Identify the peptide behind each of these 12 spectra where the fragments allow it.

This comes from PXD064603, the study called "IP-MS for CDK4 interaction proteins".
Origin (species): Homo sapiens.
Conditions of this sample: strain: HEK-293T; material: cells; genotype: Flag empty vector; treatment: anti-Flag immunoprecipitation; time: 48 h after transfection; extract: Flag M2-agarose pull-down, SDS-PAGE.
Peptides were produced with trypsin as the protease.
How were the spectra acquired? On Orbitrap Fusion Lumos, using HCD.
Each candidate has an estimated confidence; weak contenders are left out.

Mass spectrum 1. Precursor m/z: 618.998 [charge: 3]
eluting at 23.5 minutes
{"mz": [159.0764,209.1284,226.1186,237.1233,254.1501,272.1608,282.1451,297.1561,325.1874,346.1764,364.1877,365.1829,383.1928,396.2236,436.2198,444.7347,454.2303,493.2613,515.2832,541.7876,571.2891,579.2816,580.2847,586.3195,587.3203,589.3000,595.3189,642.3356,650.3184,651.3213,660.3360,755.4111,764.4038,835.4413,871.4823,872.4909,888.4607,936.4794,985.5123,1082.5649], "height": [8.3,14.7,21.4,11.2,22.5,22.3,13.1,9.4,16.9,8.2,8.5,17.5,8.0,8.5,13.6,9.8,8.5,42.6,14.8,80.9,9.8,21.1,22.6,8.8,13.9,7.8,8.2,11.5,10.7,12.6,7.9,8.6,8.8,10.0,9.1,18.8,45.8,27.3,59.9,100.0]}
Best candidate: APQVYTIPPPKEQM[+57.0215]AK (prob. 30%); alternatively APQVYTIPPPKE[+57.0215]QMAK (prob. 10%); alternatively something else (prob. 60%)
Same sequence; the site is what is uncertain.
Fragment ions for the first candidate: 1082.56 [y9] | 541.79 [y9^2] | 985.51 [y8] | 888.46 [y7] | 493.26 [y8^2] | 226.12 [int PQ] | 325.19 [int PQV] | 436.22 [y7-17^2] | 835.44 [y14-17^2] | 444.73 [y7^2] | 297.16 [b3] | 755.41 [b7-18] | 396.22 [b4] | 364.19 [int VYT] | 346.18 [int VYT-18] | 595.32 [y15^3] | 660.34 [b6] | 589.30 [int PQVYT]

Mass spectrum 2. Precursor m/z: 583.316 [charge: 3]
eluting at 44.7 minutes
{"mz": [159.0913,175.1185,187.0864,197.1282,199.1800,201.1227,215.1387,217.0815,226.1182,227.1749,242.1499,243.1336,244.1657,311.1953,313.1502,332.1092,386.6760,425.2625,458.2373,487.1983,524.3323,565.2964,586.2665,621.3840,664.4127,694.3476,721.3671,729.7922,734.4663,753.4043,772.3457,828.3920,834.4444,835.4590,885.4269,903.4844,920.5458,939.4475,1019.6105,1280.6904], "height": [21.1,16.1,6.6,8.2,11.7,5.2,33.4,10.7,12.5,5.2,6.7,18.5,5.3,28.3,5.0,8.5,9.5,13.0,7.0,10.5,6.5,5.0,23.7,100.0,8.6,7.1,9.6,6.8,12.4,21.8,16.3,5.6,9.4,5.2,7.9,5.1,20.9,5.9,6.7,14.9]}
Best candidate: no peptide assigned

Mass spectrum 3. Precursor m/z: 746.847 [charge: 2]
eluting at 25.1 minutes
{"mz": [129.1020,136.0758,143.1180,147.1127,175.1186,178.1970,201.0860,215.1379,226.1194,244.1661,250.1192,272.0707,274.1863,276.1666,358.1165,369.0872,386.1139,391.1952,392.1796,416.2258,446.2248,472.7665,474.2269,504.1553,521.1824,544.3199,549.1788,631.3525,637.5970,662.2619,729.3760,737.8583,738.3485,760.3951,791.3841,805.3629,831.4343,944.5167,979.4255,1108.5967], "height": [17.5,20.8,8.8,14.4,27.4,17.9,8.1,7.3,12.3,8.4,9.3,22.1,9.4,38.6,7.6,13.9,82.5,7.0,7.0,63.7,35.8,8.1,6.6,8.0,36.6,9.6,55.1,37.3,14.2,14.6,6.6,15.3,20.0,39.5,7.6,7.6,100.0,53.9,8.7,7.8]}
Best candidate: C[+57.0215]Q[-17.0265]NYLAESKPSGR (prob. 55%); alternatively C[+57.0215]QN[-17.0265]YLAESKPSGR (prob. 20%); alternatively something else (prob. 25%)
Same sequence; the site is what is uncertain.
Fragment ions for the first candidate: 831.43 [y8] | 386.11 [b3] | 416.23 [y4] | 549.18 [b4] | 944.52 [y9] | 760.40 [y7] | 631.35 [y6] | 521.18 [a4] | 175.12 [y1] | 272.07 [b2] | 136.08 [immonium Y] | 662.26 [b5] | 369.09 [b3-17] | 544.32 [y5] | 472.77 [y9^2] | 201.09 [int AE] | 358.12 [a3] | 391.20 [int NYL]

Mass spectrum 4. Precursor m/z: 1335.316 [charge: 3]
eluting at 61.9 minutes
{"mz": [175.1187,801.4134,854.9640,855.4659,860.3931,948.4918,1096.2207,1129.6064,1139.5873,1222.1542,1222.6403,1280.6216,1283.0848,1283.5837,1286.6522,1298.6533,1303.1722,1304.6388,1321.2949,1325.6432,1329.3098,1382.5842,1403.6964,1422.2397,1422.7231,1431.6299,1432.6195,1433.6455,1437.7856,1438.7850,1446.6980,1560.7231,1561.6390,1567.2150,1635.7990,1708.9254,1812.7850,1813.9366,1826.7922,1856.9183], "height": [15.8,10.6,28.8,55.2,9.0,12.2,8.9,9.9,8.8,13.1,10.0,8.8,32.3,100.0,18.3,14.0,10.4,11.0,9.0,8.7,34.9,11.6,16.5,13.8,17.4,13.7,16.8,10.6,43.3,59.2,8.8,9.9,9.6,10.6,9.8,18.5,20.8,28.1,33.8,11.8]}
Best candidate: LC[+57.0215]QGEELQSDRDETGAYLIDRDPTYFGPILN[+0.9840]FLR as its M+1 isotope (prob. 25%); alternatively LC[+57.0215]QGEELQSDRDETGAYLIDRDPTYFGPILNFLR as its M+2 isotope (prob. 20%); alternatively LC[+57.0215]QGEELQ[+0.9840]SDRDETGAYLIDRDPTYFGPILNFLR as its M+1 isotope (prob. 5%); alternatively LC[+57.0215]Q[+0.9840]GEELQSDRDETGAYLIDRDPTYFGPILNFLR as its M+1 isotope (prob. 5%); alternatively something else (prob. 45%)
Deamidation and a 13C precursor both add about 1 Da.
Fragment ions for the first candidate: 1283.58 [b22^2 M+1] | 1438.79 [y12] | 855.47 [y14^2] | 1329.31 [parent-17^3] | 1283.08 [b22^2] | 1286.65 [y22^2] | 175.12 [y1] | 1422.24 [y24^2] | 1431.63 [b12] | 1222.15 [y21^2] | 1856.92 [y32-17^2]

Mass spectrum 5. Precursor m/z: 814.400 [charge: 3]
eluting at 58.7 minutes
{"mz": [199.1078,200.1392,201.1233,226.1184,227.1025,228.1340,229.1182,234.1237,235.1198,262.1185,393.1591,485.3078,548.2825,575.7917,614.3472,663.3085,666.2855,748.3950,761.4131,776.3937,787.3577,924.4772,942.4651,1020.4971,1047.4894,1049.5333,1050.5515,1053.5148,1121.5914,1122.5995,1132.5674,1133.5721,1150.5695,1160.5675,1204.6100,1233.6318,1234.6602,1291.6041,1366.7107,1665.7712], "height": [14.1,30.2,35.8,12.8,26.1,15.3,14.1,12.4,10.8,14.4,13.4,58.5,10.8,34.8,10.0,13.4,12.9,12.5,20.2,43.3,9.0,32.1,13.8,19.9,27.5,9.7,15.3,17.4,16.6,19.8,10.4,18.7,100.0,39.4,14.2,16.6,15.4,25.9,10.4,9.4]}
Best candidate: DIAEPHIPC[+71.0371]LMPEYFEPQIK (prob. 75%); alternatively something else (prob. 25%)
Fragment ions: 1150.57 [y9] | 485.31 [y4] | 776.39 [b7] | 1160.57 [b10] | 201.12 [a2] | 575.79 [y9^2] | 924.48 [y7] | 1047.49 [b9] | 227.10 [int EP] | 1291.60 [b11] | 761.41 [y6] | 1133.57 [y9-17] | 1053.51 [y8] | 229.12 [b2] | 199.11 [int EP-28] | 663.31 [b6] | 226.12 [int PQ] | 748.40 [a7] | 235.12 [int PH] | 1132.57 [y9-18] | 614.35 [y5] | 1665.77 [y13]

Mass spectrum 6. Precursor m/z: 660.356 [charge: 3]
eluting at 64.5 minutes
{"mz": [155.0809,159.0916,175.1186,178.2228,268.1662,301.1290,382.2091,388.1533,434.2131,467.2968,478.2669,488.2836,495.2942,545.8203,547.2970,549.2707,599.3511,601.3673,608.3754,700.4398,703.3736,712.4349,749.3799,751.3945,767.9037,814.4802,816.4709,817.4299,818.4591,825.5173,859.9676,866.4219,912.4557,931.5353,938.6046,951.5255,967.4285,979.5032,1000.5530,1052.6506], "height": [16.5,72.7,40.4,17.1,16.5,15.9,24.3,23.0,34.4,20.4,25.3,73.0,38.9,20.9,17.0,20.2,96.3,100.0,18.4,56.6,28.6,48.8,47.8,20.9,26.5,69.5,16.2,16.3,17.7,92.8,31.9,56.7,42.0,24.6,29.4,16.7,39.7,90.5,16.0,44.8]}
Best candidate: C[+71.0371]NLHLVDIWNVIEALR (prob. 65%); alternatively something else (prob. 35%)
Fragment ions: 601.37 [y5] | 979.50 [b8] | 488.28 [y4] | 159.09 [immonium W] | 814.48 [y7] | 866.42 [b7] | 700.44 [y6] | 175.12 [y1] | 751.39 [b6] | 1000.55 [y8]

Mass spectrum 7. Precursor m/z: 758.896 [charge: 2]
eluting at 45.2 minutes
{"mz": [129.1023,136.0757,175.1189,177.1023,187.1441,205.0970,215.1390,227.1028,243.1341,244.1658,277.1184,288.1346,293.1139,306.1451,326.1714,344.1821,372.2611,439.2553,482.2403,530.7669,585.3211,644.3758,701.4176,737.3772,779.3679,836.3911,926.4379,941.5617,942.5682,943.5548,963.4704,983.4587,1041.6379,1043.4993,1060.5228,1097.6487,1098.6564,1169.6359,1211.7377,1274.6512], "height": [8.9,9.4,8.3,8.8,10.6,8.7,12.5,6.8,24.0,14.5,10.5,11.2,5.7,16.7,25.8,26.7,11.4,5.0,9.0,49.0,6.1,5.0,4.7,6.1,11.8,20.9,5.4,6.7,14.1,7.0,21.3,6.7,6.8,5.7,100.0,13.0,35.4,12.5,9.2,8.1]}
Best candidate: IETLPPELFQC[+71.0371]R (prob. 70%); alternatively something else (prob. 30%)
Fragment ions: 1060.52 [y8] | 530.77 [y8^2] | 344.18 [b3] | 326.17 [b3-18] | 243.13 [b2] | 963.47 [y7] | 215.14 [a2] | 482.24 [y7^2] | 175.12 [y1] | 1274.65 [y10] | 227.10 [int PE] | 737.38 [y5] | 1043.50 [y8-17] | 439.26 [b4-18]

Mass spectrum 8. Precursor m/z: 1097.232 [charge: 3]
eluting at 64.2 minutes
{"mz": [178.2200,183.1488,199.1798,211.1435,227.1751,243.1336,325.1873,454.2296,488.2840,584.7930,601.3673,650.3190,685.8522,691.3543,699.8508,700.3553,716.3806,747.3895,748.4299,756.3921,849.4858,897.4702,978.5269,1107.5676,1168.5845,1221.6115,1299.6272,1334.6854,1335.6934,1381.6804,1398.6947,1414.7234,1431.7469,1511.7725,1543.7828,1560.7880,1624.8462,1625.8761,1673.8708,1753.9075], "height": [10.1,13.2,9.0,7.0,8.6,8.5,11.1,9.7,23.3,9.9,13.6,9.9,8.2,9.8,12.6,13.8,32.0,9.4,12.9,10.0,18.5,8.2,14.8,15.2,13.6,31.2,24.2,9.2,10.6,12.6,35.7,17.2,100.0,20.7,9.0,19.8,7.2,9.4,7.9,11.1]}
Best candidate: TSLLD[+57.0215]NMIGVGDMVLLEPLNEETFINNLK (prob. 10%); alternatively TSLLDNM[+57.0215]IGVGDMVLLEPLNEETFINNLK (prob. 10%); alternatively TSLLDNMIGVGD[+57.0215]MVLLEPLNEETFINNLK (prob. 10%); alternatively TSLLDNMIGVGDM[+57.0215]VLLEPLNEETFINNLK (prob. 5%); alternatively something else (prob. 65%)
Same sequence; the site is what is uncertain.
Fragment ions for the first candidate: 1431.75 [y12] | 716.38 [y12^2] | 1221.61 [y10] | 488.28 [y4] | 1560.79 [y13] | 849.49 [y7] | 1414.72 [y12-17] | 1107.57 [y9] | 978.53 [y8] | 601.37 [y5] | 183.15 [int PL-28] | 748.43 [y6] | 325.19 [int PLN] | 1335.69 [y11 M+1] | 454.23 [int EPLN] | 1334.69 [y11] | 199.18 [int LL-28] | 227.18 [int LL] | 243.13 [int LE] | 1673.87 [y14] | 211.14 [int PL]

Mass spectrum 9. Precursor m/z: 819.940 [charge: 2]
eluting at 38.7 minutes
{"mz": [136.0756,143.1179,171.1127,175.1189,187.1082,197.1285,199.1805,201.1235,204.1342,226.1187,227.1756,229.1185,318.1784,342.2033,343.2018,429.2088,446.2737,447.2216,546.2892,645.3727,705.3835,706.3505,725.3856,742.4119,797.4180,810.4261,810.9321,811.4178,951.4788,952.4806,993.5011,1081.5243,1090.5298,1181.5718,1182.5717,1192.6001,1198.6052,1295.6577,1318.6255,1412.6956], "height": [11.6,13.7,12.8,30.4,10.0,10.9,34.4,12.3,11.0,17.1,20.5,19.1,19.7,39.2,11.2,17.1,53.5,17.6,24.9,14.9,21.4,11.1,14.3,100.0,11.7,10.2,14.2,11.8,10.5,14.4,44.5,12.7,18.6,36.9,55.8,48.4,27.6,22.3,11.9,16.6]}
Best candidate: unidentified

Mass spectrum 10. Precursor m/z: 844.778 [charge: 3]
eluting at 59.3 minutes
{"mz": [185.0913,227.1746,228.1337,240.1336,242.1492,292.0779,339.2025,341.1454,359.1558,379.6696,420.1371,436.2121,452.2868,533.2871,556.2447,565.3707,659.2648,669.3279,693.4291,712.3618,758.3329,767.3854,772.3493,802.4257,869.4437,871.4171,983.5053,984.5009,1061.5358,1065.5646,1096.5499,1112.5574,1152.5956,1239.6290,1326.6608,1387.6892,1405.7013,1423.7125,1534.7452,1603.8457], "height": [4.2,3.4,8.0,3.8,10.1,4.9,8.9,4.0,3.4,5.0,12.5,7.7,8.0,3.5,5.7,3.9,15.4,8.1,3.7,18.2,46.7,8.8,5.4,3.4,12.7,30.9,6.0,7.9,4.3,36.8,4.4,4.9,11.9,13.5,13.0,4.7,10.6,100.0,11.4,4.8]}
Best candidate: no reliable match

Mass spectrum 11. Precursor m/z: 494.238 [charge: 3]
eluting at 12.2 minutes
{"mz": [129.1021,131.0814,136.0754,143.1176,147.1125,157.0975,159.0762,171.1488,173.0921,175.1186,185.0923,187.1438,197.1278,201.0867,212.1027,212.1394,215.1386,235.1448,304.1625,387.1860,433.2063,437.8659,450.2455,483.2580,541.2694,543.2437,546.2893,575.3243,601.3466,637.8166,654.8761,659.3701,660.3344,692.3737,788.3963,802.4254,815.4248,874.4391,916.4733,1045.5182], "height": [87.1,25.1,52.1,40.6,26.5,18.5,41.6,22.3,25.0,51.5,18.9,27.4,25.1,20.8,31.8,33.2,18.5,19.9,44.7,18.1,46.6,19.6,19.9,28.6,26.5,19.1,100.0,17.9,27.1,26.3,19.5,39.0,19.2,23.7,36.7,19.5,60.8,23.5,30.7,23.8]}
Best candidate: [+57.0215]-TGTAEMSSILEER (prob. 40%); alternatively TGTAEM[+57.0215]SSILEER (prob. 20%); alternatively TGTAE[+57.0215]MSSILEER (prob. 15%); alternatively something else (prob. 25%)
Same sequence; the site is what is uncertain.
Fragment ions for the first candidate: 546.29 [y4] | 815.42 [y7-18] | 175.12 [y1] | 433.21 [y3] | 304.16 [y2] | 159.08 [b1] | 659.37 [y5] | 131.08 [a1]

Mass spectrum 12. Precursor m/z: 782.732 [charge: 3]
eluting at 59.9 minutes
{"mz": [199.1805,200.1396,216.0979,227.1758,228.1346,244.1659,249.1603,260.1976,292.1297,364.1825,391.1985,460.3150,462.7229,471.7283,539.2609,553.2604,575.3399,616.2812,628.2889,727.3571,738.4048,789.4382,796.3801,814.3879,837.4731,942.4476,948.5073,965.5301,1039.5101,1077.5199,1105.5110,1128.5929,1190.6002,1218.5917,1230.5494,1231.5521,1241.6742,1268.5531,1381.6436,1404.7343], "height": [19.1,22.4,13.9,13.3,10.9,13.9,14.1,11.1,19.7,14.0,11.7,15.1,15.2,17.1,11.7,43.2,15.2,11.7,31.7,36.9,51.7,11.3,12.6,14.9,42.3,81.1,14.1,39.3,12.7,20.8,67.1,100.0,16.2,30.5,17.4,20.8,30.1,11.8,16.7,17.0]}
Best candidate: C[+57.0215]RAPE[+14.0157]VSQYIYQVYDSILK (prob. 50%); alternatively C[+57.0215]R[+14.0157]APEVSQYIYQVYDSILK (prob. 40%)
Same sequence; the site is what is uncertain.
Source protein: AP-2 complex subunit beta (AP2B1, P63010)
Residues: 918-936
Species: Homo sapiens
Fragment ions for the first candidate: 1128.59 [y9] | 942.45 [b8] | 1105.51 [b9] | 738.40 [y6] | 553.26 [b9^2] | 837.47 [y7] | 965.53 [y8] | 727.36 [b6] | 628.29 [b5] | 1218.59 [b10] | 1241.67 [y10] | 200.14 [int QV-28] | 1077.52 [a9] | 292.13 [int QY] | 199.18 [int IL-28] | 471.73 [b8^2] | 1404.73 [y11] | 1190.60 [a10] | 575.34 [y5] | 462.72 [b8-18^2] | 460.32 [y4] | 814.39 [b7] | 948.51 [y8-17] | 364.18 [b6^2] | 216.10 [int SQ] | 227.18 [int IL] | 796.38 [b7-18] | 391.20 [int YQV] | 260.20 [y2] | 228.13 [int QV]